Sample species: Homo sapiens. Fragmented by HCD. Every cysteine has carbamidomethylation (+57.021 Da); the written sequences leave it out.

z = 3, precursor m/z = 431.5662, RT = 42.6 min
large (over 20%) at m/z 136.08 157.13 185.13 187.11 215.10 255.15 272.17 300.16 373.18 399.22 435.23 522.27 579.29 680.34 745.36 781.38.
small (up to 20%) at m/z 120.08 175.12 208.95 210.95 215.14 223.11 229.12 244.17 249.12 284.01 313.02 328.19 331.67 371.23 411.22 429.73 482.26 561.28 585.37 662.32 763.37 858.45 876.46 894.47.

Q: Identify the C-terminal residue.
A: R (arginine).

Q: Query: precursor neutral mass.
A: Using (m/z − 1.00728) × 3, the mass is 1291.677 Da.

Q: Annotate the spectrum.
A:
136.08: Y immonium
157.13: a(2)
175.12: y(1)
185.13: b(2)
187.11: int(DV-CO)
215.10: int(DV)
215.14: int(LT)
229.12: int(ID)
255.15: y(2)-NH3
272.17: y(2)
300.16: b(3)
328.19: int(IDV)
331.67: y(6)-H2O²⁺
371.23: a(4)
399.22: b(4)
435.23: y(3)
522.27: y(4)
561.28: y(5)-H2O
579.29: y(5)
662.32: y(6)-H2O
680.34: y(6)
763.37: y(7)-H2O
781.38: y(7)
876.46: y(8)-H2O
894.47: y(8)

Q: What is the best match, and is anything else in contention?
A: AIDVLTTGSYPR
P(correct): 99%

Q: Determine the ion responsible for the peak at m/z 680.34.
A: The peak at m/z 680.34 is the ion y(6), which here means the last 6 residues (TGSYPR), charge 1+.

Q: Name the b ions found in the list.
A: b2, b3 and b4.